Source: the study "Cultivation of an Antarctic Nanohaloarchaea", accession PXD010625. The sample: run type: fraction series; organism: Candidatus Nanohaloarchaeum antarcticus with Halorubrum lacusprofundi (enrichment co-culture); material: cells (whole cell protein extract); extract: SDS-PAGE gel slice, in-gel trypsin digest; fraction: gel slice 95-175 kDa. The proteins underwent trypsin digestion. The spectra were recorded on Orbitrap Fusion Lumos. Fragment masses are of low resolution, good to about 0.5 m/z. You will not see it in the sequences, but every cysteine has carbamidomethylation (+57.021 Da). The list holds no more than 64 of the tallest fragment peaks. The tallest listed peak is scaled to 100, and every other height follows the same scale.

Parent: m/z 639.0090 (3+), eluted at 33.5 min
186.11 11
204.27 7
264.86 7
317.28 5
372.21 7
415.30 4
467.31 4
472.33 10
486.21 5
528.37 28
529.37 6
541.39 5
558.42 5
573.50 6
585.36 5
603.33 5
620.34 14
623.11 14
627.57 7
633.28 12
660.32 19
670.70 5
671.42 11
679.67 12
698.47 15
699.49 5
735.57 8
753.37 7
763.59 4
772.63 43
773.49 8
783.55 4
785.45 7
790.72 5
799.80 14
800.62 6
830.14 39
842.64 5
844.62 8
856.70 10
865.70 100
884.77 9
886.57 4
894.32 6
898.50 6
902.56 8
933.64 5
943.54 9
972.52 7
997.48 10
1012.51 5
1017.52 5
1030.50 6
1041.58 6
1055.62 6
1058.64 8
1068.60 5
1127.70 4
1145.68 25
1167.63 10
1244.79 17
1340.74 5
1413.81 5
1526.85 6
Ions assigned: 186.11 b2, 204.27 y2, 317.28 y3, 372.21 b4, 472.33 y8++, 573.50 y10++, 620.34 y17+++, 623.11 y11++, 633.28 p-H2O+++, 671.42 b7, 679.67 y12++, 753.37 b8-NH3, 763.59 y14-H2O++, 772.63 y14++, 799.80 b15++, 830.14 y15++, 844.62 y7, 856.70 b16++ or y16-H2O++, 865.70 y16++, 884.77 b17++, 943.54 y8, 972.52 b10, 1041.58 y9-NH3, 1058.64 y9, 1127.70 y10-H2O, 1145.68 y10, 1167.63 b12-NH3, 1244.79 y11, 1340.74 b13, 1526.85 y14-NH3
Assignment: GKADGEIVSDVLREEIGK - secure, 99%
Chemical formula: C81H139N23O30; Calculated mass: 1914.0058 Da; Precursor mass error: -0.3 ppm; Cleavages seen: 14 of 17; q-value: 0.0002